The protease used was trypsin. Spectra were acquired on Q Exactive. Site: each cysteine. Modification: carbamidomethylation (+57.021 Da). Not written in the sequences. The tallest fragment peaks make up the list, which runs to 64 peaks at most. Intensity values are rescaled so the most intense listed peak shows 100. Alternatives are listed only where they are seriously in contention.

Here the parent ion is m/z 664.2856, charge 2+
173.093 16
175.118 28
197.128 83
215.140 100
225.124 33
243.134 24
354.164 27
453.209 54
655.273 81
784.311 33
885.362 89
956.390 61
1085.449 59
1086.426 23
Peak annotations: 175.12 [y_1] | 453.21 [y_3] | 655.27 [y_5] | 784.31 [y_6] | 885.36 [y_7] | 956.39 [y_8] | 1085.45 [y_9] | 243.13 [b_2] | 225.12 [b_2-H2O] | 354.16 [b_3-H2O] | 215.14 [a_2] | 173.09 [int AT]
Call: ELEATESDYDR - 0.99
Elemental formula: C54H82N14O25; Explained intensity: 85%; Bonds covered: 7 of 10; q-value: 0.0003; Residues whose order the peaks leave open: E1-L2, S7-D8, Y9-D10